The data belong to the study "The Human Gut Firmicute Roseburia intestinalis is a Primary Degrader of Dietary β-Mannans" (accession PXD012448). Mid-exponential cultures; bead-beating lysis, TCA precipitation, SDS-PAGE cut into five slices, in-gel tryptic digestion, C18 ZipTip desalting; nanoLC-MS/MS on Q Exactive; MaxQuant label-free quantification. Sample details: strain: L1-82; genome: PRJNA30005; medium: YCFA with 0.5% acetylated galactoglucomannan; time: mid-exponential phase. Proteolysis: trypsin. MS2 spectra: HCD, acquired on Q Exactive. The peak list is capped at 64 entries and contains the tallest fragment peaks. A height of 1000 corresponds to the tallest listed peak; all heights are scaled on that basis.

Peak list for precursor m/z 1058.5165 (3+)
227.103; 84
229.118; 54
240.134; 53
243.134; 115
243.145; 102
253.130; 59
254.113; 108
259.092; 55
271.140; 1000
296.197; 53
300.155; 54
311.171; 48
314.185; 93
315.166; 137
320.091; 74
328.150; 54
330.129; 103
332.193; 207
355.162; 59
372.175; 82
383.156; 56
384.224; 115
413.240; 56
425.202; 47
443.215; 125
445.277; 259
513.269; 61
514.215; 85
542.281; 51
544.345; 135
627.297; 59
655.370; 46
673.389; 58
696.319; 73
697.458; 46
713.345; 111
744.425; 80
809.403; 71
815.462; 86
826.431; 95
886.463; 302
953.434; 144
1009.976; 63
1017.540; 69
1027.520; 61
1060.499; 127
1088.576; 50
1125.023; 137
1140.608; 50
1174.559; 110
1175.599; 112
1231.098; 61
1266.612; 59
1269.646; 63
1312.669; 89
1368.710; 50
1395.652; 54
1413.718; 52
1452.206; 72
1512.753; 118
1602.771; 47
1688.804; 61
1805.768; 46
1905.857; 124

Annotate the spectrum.
* 271.14 = b3
* 445.28 = y4
* 332.19 = y3
* 953.43 = y19++
* 1125.02 = y22++
* 315.17 = y3-NH3
* 544.35 = y5
* 1060.50 = y21++
* 443.22 = internal-IEEA
* 1905.86 = y19
* 384.22 = b4
* 243.13 = internal-IE
* 1175.60 = y12
* 713.35 = b7
* 1174.56 = y23++
* 254.11 = b3-NH3
* 330.13 = internal-EEA
* 243.15 = a3
* 826.43 = b8
* 314.19 = y3-H2O
* 1312.67 = y13
* 815.46 = y8
* 372.18 = internal-IEE
* 744.43 = y7
* 696.32 = b7-NH3
* 1452.21 = y28++
* 809.40 = b8-NH3
* 1017.54 = y10
* 1009.98 = y20++
* 513.27 = b5
* 1688.80 = y17
* 1231.10 = y24++
* 253.13 = b3-H2O
* 1266.61 = y25++
* 673.39 = y6
* 413.24 = internal-EALV
* 259.09 = internal-EE
* 229.12 = internal-VE
* 300.16 = internal-AEV
* 1395.65 = y27++
* 1413.72 = y14
* 1088.58 = y11

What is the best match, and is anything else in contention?
  NGVIEEALVETIGC(+57.02)SGMTHSAAMAAEVLQGK (confidence 0.99)

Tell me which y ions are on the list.
y3, y4, y5, y6, y7, y8, y10, y11, y12, y13, y14, y17, y19, y20, y21, y22, y23, y24, y25, y27 and y28.

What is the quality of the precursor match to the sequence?
The m/z calculates to 1058.5140, so the error is +2.3 ppm.